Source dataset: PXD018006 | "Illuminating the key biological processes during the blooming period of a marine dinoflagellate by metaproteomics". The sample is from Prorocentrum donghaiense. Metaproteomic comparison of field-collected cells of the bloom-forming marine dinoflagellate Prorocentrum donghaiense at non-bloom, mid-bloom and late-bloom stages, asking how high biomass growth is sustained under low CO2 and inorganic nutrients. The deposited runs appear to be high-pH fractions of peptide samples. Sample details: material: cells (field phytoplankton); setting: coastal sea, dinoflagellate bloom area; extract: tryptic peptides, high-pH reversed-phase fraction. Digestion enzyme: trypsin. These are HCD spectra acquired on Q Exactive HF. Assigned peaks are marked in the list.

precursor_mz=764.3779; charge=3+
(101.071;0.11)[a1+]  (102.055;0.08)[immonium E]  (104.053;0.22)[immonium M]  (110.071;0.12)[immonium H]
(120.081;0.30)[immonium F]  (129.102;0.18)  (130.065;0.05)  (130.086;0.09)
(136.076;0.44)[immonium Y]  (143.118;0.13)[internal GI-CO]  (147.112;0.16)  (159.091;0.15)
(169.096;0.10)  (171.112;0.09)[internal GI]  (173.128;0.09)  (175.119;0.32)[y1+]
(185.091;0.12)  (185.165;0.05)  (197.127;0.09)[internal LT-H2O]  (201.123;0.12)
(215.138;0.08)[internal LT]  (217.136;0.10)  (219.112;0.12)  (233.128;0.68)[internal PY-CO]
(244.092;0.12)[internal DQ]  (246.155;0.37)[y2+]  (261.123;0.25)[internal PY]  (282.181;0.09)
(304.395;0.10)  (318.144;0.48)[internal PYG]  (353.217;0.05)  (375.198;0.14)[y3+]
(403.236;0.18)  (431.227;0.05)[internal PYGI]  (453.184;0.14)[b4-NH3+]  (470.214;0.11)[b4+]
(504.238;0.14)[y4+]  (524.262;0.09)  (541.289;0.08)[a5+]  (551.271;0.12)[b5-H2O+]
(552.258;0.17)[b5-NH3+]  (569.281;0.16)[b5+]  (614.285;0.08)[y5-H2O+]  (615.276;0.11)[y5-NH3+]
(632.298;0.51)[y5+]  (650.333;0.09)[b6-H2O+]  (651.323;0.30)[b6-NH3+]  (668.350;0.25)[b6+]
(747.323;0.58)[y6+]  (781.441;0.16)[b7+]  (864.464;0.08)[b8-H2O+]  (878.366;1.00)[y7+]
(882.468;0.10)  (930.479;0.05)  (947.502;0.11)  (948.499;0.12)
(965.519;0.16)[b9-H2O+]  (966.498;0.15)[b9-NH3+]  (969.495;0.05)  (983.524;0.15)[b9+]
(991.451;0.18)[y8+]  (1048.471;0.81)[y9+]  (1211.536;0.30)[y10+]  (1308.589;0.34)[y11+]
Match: QFGHVVLTTPYGIMDQEEAR
Assignment confidence: secure, 99%
Modified residues: none | Elemental formula: C101H155N27O32S | Calculated monoisotopic mass: 2290.1052 Da | Explained intensity: 82% | Order not fixed by the main ion series: Q1-H4